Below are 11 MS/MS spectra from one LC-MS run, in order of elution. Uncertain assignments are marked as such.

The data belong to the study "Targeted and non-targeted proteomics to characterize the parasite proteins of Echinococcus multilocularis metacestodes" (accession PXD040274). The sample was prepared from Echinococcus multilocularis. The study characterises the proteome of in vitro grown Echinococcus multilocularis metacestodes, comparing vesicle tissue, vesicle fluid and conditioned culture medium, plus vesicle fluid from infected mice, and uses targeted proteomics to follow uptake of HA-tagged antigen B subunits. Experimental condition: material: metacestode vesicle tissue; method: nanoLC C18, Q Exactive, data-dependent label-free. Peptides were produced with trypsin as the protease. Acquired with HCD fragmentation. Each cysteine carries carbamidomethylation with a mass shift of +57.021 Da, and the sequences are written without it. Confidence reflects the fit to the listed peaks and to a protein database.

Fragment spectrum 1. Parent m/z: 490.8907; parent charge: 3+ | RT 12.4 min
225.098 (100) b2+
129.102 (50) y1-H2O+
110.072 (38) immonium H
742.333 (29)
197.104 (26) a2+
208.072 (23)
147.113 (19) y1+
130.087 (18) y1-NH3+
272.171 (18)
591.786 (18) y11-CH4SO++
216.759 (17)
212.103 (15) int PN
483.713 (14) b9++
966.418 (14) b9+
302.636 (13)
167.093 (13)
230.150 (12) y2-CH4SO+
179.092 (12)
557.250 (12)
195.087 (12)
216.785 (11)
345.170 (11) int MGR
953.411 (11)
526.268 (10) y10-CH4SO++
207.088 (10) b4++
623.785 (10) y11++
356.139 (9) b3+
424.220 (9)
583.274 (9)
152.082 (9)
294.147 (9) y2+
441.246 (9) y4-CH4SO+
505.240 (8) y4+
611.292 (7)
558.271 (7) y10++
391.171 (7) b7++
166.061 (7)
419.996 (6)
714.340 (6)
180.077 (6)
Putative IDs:
* SHMGRPDGQPNM[Oxidation]K (prob. 0.99)
Modified residues: oxidation on M12
Molecular formula: C58H95N21O20S2
Precursor mass error: -0.1 ppm
Backbone bonds with an ion: 7 of 12
Organism: Echinococcus multilocularis

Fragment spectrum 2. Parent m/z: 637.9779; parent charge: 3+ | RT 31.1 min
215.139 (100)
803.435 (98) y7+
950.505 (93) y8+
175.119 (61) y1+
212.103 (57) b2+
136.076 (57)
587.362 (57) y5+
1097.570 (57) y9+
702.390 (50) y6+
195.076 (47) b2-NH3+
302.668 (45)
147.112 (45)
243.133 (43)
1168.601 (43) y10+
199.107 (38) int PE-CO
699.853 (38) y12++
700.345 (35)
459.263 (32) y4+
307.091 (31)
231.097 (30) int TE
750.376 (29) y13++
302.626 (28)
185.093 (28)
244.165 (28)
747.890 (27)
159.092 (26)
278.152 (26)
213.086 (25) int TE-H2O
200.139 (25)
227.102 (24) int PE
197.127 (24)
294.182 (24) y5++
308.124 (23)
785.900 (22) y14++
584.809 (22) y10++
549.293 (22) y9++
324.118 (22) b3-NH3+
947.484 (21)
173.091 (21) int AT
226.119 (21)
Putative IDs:
* NPEATTEAFFTDKNGLR selected as M+1 (prob. 0.90)
* N[Deamidated]PEATTEAFFTDKNGLR (prob. 0.10)
The extra dalton could be deamidation or an isotope peak.
Modified residues: none
Molecular formula: C83H127N23O29
Backbone bonds with an ion: 12 of 16
Organism: Echinococcus multilocularis

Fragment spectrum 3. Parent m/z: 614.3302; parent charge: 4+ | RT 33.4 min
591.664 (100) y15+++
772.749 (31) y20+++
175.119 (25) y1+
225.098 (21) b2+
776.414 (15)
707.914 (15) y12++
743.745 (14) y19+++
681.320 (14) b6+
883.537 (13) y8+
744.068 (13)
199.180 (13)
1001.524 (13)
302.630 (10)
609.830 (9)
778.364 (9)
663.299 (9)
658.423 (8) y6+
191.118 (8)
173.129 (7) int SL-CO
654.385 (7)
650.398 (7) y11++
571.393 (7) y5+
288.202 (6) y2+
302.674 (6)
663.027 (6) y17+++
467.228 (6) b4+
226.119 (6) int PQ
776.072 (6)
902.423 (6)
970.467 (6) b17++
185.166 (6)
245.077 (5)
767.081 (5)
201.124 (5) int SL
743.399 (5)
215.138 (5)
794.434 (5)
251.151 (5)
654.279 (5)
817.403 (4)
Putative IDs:
* HSLEVDSRDDRIFPQSGILLR selected as M+1 (prob. 0.99)
Modified residues: none
Molecular formula: C106H173N33O34
Backbone bonds with an ion: 12 of 20
Organism: Echinococcus multilocularis

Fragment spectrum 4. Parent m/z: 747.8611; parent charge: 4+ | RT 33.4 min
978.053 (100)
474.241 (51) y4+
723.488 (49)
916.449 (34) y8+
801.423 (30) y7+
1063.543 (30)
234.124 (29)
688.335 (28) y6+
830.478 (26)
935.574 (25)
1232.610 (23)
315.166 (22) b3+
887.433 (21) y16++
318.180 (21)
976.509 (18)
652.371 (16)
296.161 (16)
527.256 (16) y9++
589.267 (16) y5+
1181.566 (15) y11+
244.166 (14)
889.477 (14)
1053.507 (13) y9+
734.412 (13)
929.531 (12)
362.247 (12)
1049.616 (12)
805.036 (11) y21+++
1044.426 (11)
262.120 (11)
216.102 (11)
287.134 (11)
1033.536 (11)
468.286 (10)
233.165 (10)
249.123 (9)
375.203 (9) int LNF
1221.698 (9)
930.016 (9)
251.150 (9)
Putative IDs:
* SLNFLCDQHVHLENVGAHDIVDGNQR selected as M+1 (prob. 0.90)
Modified residues: only the fixed ones
Molecular formula: C126H195N41O42S
Backbone bonds with an ion: 10 of 25
Organism: Echinococcus multilocularis

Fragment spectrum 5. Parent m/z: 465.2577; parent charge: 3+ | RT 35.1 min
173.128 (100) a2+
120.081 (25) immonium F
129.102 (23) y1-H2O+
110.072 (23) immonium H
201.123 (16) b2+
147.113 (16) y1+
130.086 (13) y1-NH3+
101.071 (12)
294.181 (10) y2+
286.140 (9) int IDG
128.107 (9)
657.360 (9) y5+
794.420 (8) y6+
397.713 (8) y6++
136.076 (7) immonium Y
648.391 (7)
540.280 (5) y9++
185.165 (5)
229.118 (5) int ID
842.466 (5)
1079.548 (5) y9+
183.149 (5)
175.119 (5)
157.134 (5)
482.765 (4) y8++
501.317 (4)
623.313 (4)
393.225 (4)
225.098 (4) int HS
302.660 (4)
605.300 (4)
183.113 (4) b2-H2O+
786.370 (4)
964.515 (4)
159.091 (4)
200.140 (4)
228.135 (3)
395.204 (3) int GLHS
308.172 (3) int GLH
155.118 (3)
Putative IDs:
* TVIDGLHSLYFK selected as M+1 (prob. 0.99)
Modified residues: none
Molecular formula: C66H101N15O18
Backbone bonds with an ion: 7 of 11
Organism: Echinococcus multilocularis

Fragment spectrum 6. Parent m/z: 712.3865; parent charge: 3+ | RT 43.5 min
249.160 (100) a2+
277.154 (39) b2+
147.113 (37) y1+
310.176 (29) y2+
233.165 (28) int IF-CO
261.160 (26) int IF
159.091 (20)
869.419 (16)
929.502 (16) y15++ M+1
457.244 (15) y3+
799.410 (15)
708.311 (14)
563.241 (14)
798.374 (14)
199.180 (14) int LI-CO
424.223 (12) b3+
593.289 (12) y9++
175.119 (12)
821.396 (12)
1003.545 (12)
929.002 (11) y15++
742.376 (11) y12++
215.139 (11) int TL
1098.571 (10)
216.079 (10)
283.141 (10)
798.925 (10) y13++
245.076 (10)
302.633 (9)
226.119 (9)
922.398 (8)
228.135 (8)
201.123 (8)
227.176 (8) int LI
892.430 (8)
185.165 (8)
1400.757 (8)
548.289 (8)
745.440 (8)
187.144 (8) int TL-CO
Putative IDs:
* YIFLIGLQDRNETLFYK selected as M+2 (prob. 0.99)
Modified residues: none
Molecular formula: C102H153N23O27
Backbone bonds with an ion: 8 of 16
Organism: Echinococcus multilocularis

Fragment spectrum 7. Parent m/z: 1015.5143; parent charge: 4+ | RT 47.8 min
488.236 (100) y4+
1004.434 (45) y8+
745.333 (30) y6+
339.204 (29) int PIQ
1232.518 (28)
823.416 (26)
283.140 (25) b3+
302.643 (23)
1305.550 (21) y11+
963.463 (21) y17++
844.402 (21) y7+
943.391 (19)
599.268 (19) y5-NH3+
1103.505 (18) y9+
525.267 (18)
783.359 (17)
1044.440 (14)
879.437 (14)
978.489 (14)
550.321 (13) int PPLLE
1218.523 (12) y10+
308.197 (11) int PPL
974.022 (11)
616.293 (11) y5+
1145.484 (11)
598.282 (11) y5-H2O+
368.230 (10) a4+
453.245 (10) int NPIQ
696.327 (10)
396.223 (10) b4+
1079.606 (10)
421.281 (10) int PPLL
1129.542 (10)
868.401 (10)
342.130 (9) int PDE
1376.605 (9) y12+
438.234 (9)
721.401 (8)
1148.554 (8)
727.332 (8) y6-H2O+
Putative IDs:
* ANPIQNLQNAFTVAHDKLGVPPLLEASDVCVEQPDEK selected as M+2 (prob. 0.65)
* ANPIQ[Deamidated]NLQNAFTVAHDKLGVPPLLEASDVCVEQPDEK selected as M+1 (prob. 0.10)
* ANPIQN[Deamidated]LQNAFTVAHDKLGVPPLLEASDVCVEQPDEK selected as M+1 (prob. 0.05)
* ANPIQNLQN[Deamidated]AFTVAHDKLGVPPLLEASDVCVEQPDEK selected as M+1 (prob. 0.05)
The extra dalton could be deamidation or an isotope peak.
Organism: Echinococcus multilocularis

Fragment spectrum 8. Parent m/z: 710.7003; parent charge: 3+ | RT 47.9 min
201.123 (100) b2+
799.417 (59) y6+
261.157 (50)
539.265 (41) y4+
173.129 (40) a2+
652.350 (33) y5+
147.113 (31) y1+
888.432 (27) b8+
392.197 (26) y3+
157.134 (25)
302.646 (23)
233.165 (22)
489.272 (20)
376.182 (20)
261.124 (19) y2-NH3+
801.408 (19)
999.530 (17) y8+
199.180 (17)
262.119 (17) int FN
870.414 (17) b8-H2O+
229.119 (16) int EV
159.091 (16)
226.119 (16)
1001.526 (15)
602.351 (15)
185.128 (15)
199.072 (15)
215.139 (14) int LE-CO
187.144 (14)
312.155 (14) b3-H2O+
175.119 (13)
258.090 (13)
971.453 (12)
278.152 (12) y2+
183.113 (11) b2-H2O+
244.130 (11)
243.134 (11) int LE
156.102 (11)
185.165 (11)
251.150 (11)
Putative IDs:
* LSEKEVDSLESIFLFNMK selected as M+1 (prob. 0.99)
Modified residues: none
Molecular formula: C96H153N21O31S
Backbone bonds with an ion: 9 of 17
Organism: Echinococcus multilocularis

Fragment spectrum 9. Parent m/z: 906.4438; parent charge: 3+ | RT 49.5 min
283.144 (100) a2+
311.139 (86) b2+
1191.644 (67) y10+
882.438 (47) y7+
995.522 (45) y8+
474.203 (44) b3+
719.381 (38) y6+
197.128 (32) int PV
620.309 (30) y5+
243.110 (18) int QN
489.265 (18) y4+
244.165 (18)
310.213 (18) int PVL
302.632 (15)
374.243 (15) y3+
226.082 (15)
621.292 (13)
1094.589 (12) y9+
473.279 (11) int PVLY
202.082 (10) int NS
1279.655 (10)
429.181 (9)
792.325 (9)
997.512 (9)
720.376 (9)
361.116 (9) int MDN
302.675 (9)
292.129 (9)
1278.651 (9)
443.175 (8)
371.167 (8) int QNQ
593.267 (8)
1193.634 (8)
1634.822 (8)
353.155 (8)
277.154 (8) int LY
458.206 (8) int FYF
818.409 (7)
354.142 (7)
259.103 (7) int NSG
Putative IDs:
* YFYFYNSGLQNQPVLYVMDNLK selected as M+1 (prob. 0.85)
Modified residues: none
Molecular formula: C129H182N28O35S
Backbone bonds with an ion: 10 of 21
Organism: Echinococcus multilocularis

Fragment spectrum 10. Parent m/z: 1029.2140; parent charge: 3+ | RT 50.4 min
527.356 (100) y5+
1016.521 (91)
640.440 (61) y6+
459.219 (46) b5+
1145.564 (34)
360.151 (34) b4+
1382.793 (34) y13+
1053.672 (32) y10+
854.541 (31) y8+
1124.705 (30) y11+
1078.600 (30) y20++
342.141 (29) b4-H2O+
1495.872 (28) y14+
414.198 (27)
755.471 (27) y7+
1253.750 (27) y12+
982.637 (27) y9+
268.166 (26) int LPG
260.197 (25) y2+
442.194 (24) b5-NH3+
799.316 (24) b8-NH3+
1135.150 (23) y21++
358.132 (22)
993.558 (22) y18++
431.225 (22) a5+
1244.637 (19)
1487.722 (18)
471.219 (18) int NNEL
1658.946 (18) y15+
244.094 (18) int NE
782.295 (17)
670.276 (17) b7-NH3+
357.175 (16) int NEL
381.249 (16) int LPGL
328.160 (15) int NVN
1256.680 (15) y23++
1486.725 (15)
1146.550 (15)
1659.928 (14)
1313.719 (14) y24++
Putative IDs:
* TGSNVNNELVAAQQYLEEAAKVDLPGLLK selected as M+1 (prob. 0.99)
Modified residues: none
Molecular formula: C135H222N36O46
Backbone bonds with an ion: 18 of 28
Organism: Echinococcus multilocularis

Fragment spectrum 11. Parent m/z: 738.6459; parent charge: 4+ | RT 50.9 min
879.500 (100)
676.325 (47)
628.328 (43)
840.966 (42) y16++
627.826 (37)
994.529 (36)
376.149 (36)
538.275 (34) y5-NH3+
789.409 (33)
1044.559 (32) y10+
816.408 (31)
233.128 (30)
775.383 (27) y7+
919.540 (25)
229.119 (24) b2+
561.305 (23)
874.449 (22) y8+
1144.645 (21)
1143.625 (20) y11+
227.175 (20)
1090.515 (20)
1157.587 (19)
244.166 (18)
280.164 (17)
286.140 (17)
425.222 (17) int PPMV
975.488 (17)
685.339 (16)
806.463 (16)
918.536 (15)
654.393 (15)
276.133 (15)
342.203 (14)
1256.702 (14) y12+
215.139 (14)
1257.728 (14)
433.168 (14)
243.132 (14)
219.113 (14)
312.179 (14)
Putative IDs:
* EVVEPVTILECPPMVIVGIVGYAHTAR selected as M+2 (prob. 0.90)
Modified residues: only the fixed ones
Molecular formula: C133H217N33O38S2
Backbone bonds with an ion: 7 of 26
Organism: Echinococcus multilocularis